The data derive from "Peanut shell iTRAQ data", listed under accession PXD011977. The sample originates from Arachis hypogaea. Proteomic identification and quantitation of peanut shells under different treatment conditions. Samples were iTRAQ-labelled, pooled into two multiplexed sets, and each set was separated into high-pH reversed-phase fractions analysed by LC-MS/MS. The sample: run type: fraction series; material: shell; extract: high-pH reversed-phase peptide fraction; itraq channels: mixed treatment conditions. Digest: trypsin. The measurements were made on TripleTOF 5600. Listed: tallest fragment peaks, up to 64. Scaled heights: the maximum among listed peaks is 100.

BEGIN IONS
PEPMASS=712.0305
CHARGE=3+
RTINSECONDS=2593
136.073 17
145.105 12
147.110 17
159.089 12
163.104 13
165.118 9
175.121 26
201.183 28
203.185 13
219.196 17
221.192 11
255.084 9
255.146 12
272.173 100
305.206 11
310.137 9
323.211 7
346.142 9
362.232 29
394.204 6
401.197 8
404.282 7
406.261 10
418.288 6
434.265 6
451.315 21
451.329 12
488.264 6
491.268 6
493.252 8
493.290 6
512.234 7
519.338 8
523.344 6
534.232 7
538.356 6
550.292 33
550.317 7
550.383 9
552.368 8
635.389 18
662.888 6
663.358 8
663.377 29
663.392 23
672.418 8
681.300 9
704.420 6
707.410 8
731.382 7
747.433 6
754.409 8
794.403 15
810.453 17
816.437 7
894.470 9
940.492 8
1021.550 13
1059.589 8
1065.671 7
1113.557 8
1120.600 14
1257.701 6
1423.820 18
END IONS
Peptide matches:
- [iTRAQ8plex]-GMGLFTSDQVLFM[Oxidation]DPR	high, 99%
PTMs: an iTRAQ 8-plex tag on the N-terminus and oxidation on M13; Formula: C87[13C]7H148N23[15N]O28S2; Mass error: +7.3 ppm; Explained intensity: 33%; Cleavages seen: 9 of 15; Observed mass: 2133.070 Da; Order not shown by the fragments: M2-G3, T6-D8, Q9-L11, M13-D14
Ions assigned:
ion	m/z
y1	175.121
y2-NH3	255.146
y2	272.173
b1	362.232
y4	534.232
b3	550.292
b4	663.377
y5	681.300
b5	810.453
b8	1113.557